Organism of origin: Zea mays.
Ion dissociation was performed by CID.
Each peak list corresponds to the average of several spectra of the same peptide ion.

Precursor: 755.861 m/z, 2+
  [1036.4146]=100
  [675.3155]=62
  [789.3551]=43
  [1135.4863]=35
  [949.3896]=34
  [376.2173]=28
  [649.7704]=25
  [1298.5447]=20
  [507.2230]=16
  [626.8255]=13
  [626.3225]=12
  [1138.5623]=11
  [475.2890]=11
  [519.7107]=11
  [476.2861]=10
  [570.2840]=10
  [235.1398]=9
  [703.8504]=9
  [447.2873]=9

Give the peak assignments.
507.2230,y4
675.3155,y6 +PA
789.3551,y7 +N
949.3896,y8 +C(+57.02)
1036.4146,y9 +S
1135.4863,y10 +V
1298.5447,y11 +Y
649.7704,y11^2
376.2173,b3 +IVY
475.2890,b4 +V
447.2873,a4

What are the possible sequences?
IVYVSC(+57.02)NPATC(+57.02)AR (99%)